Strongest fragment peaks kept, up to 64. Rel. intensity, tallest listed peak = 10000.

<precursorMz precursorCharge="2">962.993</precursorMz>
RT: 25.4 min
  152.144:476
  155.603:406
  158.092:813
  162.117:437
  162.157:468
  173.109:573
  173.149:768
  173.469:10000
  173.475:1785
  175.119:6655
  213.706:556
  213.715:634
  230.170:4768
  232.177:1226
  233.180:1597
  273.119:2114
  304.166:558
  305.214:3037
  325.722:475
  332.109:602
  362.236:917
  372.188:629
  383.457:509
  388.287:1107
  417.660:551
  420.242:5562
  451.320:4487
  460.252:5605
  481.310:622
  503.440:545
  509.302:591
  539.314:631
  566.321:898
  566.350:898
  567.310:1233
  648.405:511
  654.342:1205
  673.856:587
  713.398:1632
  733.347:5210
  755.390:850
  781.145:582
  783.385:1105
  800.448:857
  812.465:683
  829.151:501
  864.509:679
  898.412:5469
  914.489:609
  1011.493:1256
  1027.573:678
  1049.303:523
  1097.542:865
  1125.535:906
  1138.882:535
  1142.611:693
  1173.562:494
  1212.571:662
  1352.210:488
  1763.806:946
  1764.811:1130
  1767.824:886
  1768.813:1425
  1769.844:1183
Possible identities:
#1 (+304.21)-DFSEDLNSFDK(+304.21), very high, 99%
Modified residues: an iTRAQ 8-plex tag on the N-terminus and an iTRAQ 8-plex tag on K11 | Chemical formula: C71[13C]14H129N19[15N]2O29 | Calculated monoisotopic mass: 1923.9675 Da | Matched intensity: 33% | Bonds covered: 10 of 10 | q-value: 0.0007 | Order not shown by the fragments: none
Annotation:
305.214	intact tag
332.109	int(SED)
420.242	b(1)
451.320	y(1)
539.314	a(2)
566.350	y(2)
567.310	b(2)
654.342	b(3)
755.390	a(4)
783.385	b(4)
800.448	y(4)
898.412	b(5)
914.489	y(5)
1011.493	b(6)
1027.573	y(6)
1097.542	a(7)
1125.535	b(7)
1142.611	y(7)
1212.571	b(8)

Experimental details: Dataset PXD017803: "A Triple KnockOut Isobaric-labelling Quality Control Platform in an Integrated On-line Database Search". The biological material was derived from Saccharomyces cerevisiae. The proteins underwent trypsin digestion. The fragments were produced by HCD.